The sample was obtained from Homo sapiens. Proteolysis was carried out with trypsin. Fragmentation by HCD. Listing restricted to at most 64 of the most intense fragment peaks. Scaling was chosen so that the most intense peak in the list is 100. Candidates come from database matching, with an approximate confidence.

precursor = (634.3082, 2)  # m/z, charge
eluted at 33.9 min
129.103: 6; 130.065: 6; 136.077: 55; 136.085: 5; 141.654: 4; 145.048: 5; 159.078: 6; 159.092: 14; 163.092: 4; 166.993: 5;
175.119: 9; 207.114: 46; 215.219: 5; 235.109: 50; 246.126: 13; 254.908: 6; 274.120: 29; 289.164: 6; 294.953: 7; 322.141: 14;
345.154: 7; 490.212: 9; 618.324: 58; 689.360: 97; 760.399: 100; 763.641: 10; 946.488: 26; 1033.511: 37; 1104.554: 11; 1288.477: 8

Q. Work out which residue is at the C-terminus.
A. Arginine (R).

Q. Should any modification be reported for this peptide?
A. Yes. Modification list: deamidation on Q8.

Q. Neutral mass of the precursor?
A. 1266.602 Da, which is the difference m/z − 1.00728 multiplied by 2.

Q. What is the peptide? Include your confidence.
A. {"YASWAASQ(deam)INR": "85%", "YASWAASQIN(deam)R": "15%"}
These differ only in where the modification sits.

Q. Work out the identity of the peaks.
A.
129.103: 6 ?; 130.065: 6 ?; 136.077: 55 imm(Y); 136.085: 5 ?; 141.654: 4 ?; 145.048: 5 ?; 159.078: 6 int. AS; 159.092: 14 imm(W); 163.092: 4 ?; 166.993: 5 ?;
175.119: 9 y1; 207.114: 46 a2; 215.219: 5 ?; 235.109: 50 b2; 246.126: 13 int. SW-28; 254.908: 6 ?; 274.120: 29 int. SW; 289.164: 6 y2; 294.953: 7 ?; 322.141: 14 b3;
345.154: 7 ?; 490.212: 9 b4-18; 618.324: 58 y5; 689.360: 97 y6; 760.399: 100 y7; 763.641: 10 ?; 946.488: 26 y8; 1033.511: 37 y9; 1104.554: 11 y10; 1288.477: 8 ?

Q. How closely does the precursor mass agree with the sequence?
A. Referenced to the computed m/z of 634.3069, the error is +2.0 ppm.

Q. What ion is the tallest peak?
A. mz=760.399; ion=y7; description=the last 7 residues (AASQINR), charge 1+

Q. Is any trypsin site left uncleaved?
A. Missed sites: 0.